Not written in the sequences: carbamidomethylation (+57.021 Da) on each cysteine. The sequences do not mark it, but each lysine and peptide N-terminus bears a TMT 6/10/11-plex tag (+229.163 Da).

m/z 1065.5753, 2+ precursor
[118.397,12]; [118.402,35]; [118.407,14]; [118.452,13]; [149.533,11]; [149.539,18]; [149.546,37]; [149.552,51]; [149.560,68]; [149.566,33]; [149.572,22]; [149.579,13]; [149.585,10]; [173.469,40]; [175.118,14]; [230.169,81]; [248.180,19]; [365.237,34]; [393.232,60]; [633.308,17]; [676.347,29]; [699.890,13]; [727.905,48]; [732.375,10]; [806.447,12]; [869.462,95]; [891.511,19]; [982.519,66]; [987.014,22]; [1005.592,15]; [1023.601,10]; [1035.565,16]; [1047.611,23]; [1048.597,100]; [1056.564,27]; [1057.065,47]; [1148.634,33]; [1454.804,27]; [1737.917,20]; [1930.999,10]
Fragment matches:
| m/z | ion |
|---|---|
| 175.118 | y1 |
| 633.308 | y5 |
| 732.375 | y6 |
| 982.519 | y8 |
| 1454.804 | y10 |
| 727.905 | y10²⁺ |
| 1737.917 | y13 |
| 869.462 | y13²⁺ |
| 393.232 | b1 |
| 676.347 | b4 |
| 1148.634 | b6 |
| 699.890 | b8²⁺ |
| 806.447 | b10²⁺ |
| 365.237 | a1 |
| 1056.564 | p-H2O²⁺ |
| 1057.065 | p-NH3²⁺ |
| 230.169 | cleaved tag |
Best match: YPADKDIHVNWTGR (prob. 99%)
Intensity explained: 51%
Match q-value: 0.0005
Order not shown by the fragments: P2-D4, K5-D6, I7-H8, W11-G13

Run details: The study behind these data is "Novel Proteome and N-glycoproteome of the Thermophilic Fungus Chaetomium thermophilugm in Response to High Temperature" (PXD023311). Biological source: Thermochaetoides thermophila. Recorded for this sample: strain: CGMCC 3.17990; material: mycelium; medium: CCM medium; time: 3 days growth; temperature: 30, 50 and 55 °C mixed in one TMT set; fraction: 11. Digestion was done with trypsin. Spectra from Q Exactive Plus, fragmentation method HCD.